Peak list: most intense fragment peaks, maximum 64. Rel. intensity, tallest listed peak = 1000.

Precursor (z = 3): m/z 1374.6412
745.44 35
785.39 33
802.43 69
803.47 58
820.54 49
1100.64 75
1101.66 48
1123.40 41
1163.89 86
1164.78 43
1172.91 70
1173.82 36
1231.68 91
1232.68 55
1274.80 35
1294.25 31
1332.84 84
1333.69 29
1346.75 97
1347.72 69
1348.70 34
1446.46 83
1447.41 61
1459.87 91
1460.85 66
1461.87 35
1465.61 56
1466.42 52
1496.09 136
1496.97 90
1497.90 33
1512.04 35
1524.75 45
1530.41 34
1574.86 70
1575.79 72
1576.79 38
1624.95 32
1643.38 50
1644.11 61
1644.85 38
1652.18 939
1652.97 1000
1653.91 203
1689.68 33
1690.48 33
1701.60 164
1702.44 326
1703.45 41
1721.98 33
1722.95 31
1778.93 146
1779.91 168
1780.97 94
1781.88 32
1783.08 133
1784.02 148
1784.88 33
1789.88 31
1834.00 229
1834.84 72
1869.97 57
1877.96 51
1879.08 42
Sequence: IGTNATYVPFEYRDENNEMVGFDIDMGNAIAEELGVK, 90%
Molecular formula: C180H273N45O62S2; Matched intensity: 44%; Cleavages seen: 12 of 36; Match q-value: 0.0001; Protein: Basic amino acid ABC transporter substrate-binding protein (B2M23_17540, A0AAC9W4E4); Position in protein: 41-77; Precursor neutral mass: 4120.902 Da; Order not shown by the fragments: I1-T6, P9-M19, G27-I30, A31-K37
Annotation: 745.44 -> y7, 802.43 -> b8-H2O, 820.54 -> b8, 1100.64 -> y11, 1101.66 -> y11 isotope, 1163.89 -> b20-H2O²⁺, 1231.68 -> y12, 1232.68 -> y12 isotope, 1274.80 -> b22²⁺, 1346.75 -> y13, 1347.72 -> y13 isotope, 1446.46 -> b25²⁺, 1459.87 -> y14, 1460.85 -> y14 isotope, 1574.86 -> y15, 1575.79 -> y15 isotope, 1652.18 -> y29²⁺, 1701.60 -> y30²⁺, 1721.98 -> y16, 1722.95 -> y16 isotope, 1778.93 -> y17, 1779.91 -> y17 isotope, 1783.08 -> y31²⁺, 1877.96 -> y18, 1879.08 -> y18 isotope

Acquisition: The biological source of the sample is Eubacterium limosum. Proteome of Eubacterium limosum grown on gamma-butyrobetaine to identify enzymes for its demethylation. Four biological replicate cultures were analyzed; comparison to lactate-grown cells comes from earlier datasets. The sample: strain: ATCC 8486; genome: CP019962.1; material: cells; treatment: gamma-butyrobetaine as growth substrate; dose: 50 mM; medium: defined anaerobic low salt medium. Digestion enzyme: trypsin. The measurements were made on Orbitrap Fusion. Fragment m/z values are accurate only to about 0.5.